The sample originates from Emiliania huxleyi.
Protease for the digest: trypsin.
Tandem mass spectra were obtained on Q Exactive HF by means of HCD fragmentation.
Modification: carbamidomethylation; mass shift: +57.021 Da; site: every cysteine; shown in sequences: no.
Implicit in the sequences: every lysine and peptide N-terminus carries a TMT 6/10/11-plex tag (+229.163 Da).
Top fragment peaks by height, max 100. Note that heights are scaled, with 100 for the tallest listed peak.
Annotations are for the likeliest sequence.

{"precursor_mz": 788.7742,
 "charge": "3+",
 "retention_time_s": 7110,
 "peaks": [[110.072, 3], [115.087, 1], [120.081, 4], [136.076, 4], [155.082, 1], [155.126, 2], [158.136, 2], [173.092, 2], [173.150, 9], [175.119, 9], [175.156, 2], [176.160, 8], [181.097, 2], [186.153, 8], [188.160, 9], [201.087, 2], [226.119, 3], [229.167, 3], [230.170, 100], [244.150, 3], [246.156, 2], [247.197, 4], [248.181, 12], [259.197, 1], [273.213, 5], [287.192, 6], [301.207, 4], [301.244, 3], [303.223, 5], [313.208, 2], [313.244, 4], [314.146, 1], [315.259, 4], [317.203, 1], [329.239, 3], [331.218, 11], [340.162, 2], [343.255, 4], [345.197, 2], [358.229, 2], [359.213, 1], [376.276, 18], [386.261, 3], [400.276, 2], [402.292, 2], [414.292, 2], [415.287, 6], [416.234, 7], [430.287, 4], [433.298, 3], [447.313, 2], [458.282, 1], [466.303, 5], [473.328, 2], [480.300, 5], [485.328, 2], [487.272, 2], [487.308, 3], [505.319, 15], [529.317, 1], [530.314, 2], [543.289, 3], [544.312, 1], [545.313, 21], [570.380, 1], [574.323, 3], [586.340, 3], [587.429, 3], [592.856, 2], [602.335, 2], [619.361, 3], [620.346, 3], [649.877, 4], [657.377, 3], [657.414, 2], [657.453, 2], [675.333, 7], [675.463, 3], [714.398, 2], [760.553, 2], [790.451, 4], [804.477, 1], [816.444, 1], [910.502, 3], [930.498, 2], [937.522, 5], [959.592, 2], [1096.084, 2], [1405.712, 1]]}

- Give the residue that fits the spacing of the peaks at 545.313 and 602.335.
  The gap comes to 57.022. The residue that fits is glycine (G), residue mass 57.021.

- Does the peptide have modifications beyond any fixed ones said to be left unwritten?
  Negative.

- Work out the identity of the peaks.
  y1 376.276, y2 505.319, y3 620.346, y5 790.451, y6 937.522, y10 1405.712, y12++ 910.502, b1 331.218, b2 430.287, b3 545.313, b4 602.335, b5 959.592, b5++ 480.300, b7++ 592.856, b8++ 649.877, b9++ 714.398, b11++ 816.444, b13++ 930.498, y2-H2O 487.308, a1 303.223, a2 402.292, internal-PQN 340.162, internal-DGK 530.314, Imm-F 120.081, intact tag 230.170

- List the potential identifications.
  TVDGKPQNEFGLDEK
Estimated confidence: 0.99

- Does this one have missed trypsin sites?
  Missed sites: 0.

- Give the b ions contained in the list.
  b1, b2, b3, b4, b5, b7, b8, b9, b11 and b13.